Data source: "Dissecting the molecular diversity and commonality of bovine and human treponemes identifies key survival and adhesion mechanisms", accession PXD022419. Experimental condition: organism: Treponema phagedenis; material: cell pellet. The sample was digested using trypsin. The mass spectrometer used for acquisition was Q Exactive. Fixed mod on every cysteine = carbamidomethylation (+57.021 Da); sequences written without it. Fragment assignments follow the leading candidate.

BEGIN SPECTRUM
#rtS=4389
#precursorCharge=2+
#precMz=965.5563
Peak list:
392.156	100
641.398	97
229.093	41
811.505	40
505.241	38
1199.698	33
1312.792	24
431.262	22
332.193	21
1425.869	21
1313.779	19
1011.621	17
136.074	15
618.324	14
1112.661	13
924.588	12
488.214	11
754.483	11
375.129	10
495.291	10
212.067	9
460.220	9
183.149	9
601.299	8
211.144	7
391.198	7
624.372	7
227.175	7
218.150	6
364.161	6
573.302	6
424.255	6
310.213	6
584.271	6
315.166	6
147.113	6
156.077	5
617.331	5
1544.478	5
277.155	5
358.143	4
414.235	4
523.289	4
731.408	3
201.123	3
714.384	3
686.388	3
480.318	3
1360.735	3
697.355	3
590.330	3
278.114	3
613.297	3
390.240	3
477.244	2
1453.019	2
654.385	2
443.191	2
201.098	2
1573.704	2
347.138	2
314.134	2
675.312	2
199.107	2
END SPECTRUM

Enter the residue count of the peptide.
Length: 18 residues.

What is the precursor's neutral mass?
1929.098 Da [(m/z − 1.00728) × 2].

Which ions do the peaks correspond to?
147.113 [y1 +K], 218.150 [y2 +A], 332.193 [y3 +N], 431.262 [y4 +V], 641.398 [y6 +PI], 754.483 [y7 +L], 811.505 [y8 +G], 924.588 [y9 +I], 1011.621 [y10 +S], 1112.661 [y11 +T], 1199.698 [y12 +S], 1312.792 [y13 +L], 1425.869 [y14 +I], 229.093 [b2 +NN], 392.156 [b3 +Y], 505.241 [b4 +L], 618.324 [b5 +I], 731.408 [b6 +L], 201.123 [y2-NH3], 315.166 [y3-NH3], 414.235 [y4-NH3], 624.372 [y6-NH3], 212.067 [b2-NH3], 375.129 [b3-NH3], 488.214 [b4-NH3], 601.299 [b5-NH3], 714.384 [b6-NH3], 201.098 [a2], 364.161 [a3], 477.244 [a4], 590.330 [a5], 183.149 [internal-LP-CO], 211.144 [internal-LP], 227.175 [internal-LI], 277.155 [internal-YL], 278.114 [internal-NY], 310.213 [internal-PIV], 390.240 [internal-YLI], 391.198 [internal-NYL], 424.255 [internal-PIVN], 495.291 [internal-PIVNA], 136.074 [imm Y]

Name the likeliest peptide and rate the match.
NNYLILSTSIGLPIVNAK
Confidence in the match: secure